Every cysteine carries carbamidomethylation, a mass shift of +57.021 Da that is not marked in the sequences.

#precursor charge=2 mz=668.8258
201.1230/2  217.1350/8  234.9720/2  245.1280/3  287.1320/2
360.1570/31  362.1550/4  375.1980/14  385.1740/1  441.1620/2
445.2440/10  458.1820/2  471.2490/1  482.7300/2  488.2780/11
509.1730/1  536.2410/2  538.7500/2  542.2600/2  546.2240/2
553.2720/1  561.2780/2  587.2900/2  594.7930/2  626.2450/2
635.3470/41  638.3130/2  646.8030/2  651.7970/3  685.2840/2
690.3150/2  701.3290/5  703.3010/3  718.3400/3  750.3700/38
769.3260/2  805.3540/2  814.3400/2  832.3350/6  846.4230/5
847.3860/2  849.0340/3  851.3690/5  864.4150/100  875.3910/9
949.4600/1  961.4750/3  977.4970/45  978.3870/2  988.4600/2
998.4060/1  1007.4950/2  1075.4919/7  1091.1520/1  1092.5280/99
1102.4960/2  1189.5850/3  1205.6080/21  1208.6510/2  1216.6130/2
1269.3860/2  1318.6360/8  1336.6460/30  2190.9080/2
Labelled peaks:
y3+ +AER	375.1980
y4+ +I	488.2780
y5+ +F	635.3470
y6+ +D	750.3700
y7+ +N	864.4150
y8+ +I	977.4970
y9+ +D	1092.5280
y10+ +L	1205.6080
b2+ +ML	245.1280
b3+ +D	360.1570
b5+ +IN	587.2900
y2-NH3+	287.1320
y4-NH3+	471.2490
y7-NH3+	847.3860
y9-NH3+	1075.4919
y10-NH3++	594.7930
b6-NH3+	685.2840
b7-NH3+	832.3350
a2+	217.1350
p+	1336.6460
internal DIND	458.1820
Likeliest peptide: MLDINDFIAER
Confidence in the match: 0.99
Protein match: serine--tRNA ligase (PDIGIT_LOCUS6371, A0A9W4XIY0); Organism: Periconia digitata; Measured neutral mass: 1335.637 Da; Order taken from the database: A9-R11

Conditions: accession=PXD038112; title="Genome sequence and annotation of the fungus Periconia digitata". The sample was obtained from Periconia digitata. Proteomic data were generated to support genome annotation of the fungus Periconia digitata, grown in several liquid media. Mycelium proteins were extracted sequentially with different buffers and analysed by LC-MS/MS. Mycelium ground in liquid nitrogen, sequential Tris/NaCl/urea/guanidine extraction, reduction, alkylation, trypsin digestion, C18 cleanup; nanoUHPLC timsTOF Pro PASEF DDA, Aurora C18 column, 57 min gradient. Sample details: strain: Y3 (CNCM I-4278); material: mycelium. For digestion, trypsin was used. Instrument | timsTOF Pro.